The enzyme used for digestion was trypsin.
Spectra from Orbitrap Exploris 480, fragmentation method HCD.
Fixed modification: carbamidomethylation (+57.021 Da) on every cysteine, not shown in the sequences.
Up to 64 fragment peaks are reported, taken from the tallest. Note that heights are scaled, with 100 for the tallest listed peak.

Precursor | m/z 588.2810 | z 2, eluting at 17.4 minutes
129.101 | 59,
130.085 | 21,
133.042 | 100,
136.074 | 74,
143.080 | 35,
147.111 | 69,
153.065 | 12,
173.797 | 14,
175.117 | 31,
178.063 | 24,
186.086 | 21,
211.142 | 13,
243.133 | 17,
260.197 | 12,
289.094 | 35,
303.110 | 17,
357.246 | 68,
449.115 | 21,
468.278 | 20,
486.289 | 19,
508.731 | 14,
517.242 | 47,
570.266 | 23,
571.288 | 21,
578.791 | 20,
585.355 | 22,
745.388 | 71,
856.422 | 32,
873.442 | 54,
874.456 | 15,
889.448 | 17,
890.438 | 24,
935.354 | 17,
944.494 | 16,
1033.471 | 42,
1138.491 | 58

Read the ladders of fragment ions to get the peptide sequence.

Precursor record: m/z 588.2810 | charge 2+ | neutral mass 1174.547 Da.

y ladder as read from the C-terminus, with water plus a proton (19.018) as the base:
y1 147.111: +128.093 = K
y2 260.197: +113.086 = L/I
y3 357.246: +97.049 = P
y4 486.289: +129.043 = E
y5 585.355: +99.066 = V
y6 745.388: +160.033 = C(+57.02)
y7 873.442: +128.054 = Q
y8 1033.471: +160.029 = C(+57.02)
What is left from the last y ion to MH+: 142.08 = possibly A + A

The b ladder begins at 1.007 (a proton) and is read from the N-terminus:
b2 143.080: +142.073 = possibly A + A
b3 303.110: +160.030 = C(+57.02)

These singly charged ions give only part of the sequence: [142.073]CQCVEPLK. Each L may be isoleucine.

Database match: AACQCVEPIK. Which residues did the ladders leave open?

142.073: AA, 142.074 by calculation
Its calculated mass is 1174.547 Da, and the precursor gives 1174.547.

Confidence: 0.99
Peaks accounted for: 129.101 [y(1)-H2O]; 130.085 [y(1)-NH3]; 133.042 [immonium C(cam)]; 143.080 [b(2)]; 147.111 [y(1)]; 211.142 [int. PI]; 260.197 [y(2)]; 289.094 [int. CQ]; 303.110 [b(3)]; 357.246 [y(3)]; 468.278 [y(4)-H2O]; 486.289 [y(4)]; 508.731 [y(8)-NH3^2]; 517.242 [y(8)^2]; 585.355 [y(5)]; 745.388 [y(6)]; 856.422 [y(7)-NH3]; 873.442 [y(7)]; 1033.471 [y(8)]